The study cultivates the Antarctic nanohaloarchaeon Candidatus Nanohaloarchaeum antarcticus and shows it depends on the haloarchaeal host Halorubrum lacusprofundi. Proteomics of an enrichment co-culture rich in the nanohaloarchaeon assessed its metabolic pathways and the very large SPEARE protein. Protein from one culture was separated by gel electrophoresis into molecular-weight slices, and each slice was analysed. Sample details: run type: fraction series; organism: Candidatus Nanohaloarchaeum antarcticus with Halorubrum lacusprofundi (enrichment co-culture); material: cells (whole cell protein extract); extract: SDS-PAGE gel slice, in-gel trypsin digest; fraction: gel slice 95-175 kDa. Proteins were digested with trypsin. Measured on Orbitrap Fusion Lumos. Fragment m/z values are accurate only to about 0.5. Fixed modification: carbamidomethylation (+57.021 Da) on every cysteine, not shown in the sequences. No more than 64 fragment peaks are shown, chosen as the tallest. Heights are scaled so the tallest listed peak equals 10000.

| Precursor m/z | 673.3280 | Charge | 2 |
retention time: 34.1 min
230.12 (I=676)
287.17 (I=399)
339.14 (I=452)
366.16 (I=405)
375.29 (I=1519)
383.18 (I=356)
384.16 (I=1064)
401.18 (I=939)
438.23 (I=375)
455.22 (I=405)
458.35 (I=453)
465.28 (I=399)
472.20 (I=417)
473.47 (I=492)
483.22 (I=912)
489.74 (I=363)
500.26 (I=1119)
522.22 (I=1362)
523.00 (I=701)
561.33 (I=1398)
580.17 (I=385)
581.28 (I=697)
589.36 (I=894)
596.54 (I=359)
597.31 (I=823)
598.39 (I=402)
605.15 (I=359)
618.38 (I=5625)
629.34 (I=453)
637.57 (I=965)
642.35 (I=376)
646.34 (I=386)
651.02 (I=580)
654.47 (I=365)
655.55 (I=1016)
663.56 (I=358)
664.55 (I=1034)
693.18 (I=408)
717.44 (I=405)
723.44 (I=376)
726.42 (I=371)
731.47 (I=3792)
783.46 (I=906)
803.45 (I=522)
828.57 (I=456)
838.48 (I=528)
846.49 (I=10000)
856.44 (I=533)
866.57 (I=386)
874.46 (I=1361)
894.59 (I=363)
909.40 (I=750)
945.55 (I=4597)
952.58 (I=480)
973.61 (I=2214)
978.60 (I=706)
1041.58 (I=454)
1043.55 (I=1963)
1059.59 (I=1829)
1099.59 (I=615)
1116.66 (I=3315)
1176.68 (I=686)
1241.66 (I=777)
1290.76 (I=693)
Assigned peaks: 230.12 is b2, 287.17 is b3, 375.29 is y3, 383.18 is b4-18, 384.16 is b4-17, 401.18 is b4, 472.20 is a5, 473.47 is y8^2, 483.22 is b5-17, 500.26 is b5, 561.33 is y4, 597.31 is b6-18, 618.38 is y5, 664.55 is precursor-18^2, 731.47 is y6, 828.57 is y7-18, 846.49 is y7, 945.55 is y8, 1059.59 is y9, 1099.59 is y10-17, 1116.66 is y10
Assignment: DNGNVDLGWSIR (confidence 0.99)
Precursor error: -0.6 ppm; Share of listed intensity explained: 60%; Precursor neutral mass: 1344.641 Da